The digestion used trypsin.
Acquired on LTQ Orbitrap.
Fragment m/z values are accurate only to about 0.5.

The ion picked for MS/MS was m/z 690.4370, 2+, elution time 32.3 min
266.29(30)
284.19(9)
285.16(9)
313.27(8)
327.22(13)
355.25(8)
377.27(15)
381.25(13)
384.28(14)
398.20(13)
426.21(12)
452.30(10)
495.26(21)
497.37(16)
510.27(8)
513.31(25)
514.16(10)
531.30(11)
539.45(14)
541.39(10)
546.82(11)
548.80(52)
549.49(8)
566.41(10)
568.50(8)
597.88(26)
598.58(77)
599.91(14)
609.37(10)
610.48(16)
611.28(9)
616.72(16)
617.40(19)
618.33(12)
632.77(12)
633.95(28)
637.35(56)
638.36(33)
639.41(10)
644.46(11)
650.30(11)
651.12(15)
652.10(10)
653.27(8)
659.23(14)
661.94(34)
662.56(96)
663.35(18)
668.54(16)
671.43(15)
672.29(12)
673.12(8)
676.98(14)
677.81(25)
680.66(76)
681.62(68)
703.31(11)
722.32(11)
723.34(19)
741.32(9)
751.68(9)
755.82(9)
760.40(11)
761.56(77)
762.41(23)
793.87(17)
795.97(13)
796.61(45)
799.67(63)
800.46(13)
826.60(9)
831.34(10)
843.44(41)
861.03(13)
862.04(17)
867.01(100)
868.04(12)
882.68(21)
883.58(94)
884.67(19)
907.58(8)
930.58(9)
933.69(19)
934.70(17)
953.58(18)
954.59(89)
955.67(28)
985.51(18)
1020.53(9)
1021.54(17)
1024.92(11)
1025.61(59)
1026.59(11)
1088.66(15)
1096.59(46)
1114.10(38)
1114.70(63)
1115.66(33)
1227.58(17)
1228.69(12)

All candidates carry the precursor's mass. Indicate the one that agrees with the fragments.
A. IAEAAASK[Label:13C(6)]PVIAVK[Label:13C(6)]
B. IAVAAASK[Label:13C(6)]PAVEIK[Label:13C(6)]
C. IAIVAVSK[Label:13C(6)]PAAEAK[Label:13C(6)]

B; IAVAAASK[Label:13C(6)]PAVEIK[Label:13C(6)].

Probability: 0.99
Fragment ions: 266.29: y2 or b3-H2O, 284.19: b3, 327.22: a4, 355.25: b4, 377.27: y3-H2O, 398.20: a5, 426.21: b5, 497.37: b6, 548.80: y11++, 566.41: b7-H2O, 598.58: y12++, 644.46: y6-H2O, 662.56: y6, 796.61: y7, 883.58: y8, 884.67: y8 isotope, 954.59: y9, 955.67: y9 isotope, 985.51: b11, 1025.61: y10, 1026.59: y10 isotope, 1096.59: y11, 1114.70: b12, 1115.66: b12 isotope